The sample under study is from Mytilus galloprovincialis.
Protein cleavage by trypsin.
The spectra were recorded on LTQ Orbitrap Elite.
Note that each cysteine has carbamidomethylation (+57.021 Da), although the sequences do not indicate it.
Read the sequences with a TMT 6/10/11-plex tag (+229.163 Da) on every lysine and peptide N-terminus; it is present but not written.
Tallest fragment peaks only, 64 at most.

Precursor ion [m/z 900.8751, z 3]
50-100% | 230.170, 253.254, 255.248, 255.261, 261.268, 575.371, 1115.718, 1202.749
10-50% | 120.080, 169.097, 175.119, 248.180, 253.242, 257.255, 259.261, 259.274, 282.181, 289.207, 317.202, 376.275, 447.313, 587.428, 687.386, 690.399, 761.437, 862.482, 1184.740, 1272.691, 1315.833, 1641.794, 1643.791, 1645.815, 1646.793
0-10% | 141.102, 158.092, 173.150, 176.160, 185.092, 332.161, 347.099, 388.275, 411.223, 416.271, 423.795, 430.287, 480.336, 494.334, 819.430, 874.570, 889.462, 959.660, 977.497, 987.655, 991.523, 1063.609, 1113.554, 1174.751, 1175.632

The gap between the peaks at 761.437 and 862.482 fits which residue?
Measured gap 101.045 versus residue mass 101.048: a match to threonine (T).

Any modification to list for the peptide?
Yep: deamidation on N16.

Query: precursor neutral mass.
Taking the proton mass 1.00728 off the m/z and then multiplying by 3 gives 2699.603 Da.

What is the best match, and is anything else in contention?
KISSIQSIIPALETAN[+0.9840]QAK 99%

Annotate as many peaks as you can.
230.170 is cleaved tag, 282.181 is int(IPA), 376.275 is y1, 411.223 is int(PALE), 430.287 is y2-NH3, 447.313 is y2, 494.334 is b5++, 575.371 is y3, 587.428 is b1, 690.399 is y4, 761.437 is y5, 862.482 is y6, 874.570 is b4, 959.660 is a5, 987.655 is b5, 991.523 is y7, 1115.718 is b6, 1174.751 is a7, 1184.740 is b7-H2O, 1202.749 is b7, 1272.691 is y10, 1315.833 is b8

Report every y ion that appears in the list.
y1, y2, y3, y4, y5, y6, y7 and y10.

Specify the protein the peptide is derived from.
Chaperonin GroEL (MGAL_10B065034, A0A8B6GSX9), residues 248 to 266.

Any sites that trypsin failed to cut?
Missed sites: 1, after K1.

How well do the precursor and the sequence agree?
Computed m/z 900.8753, giving -0.3 ppm error.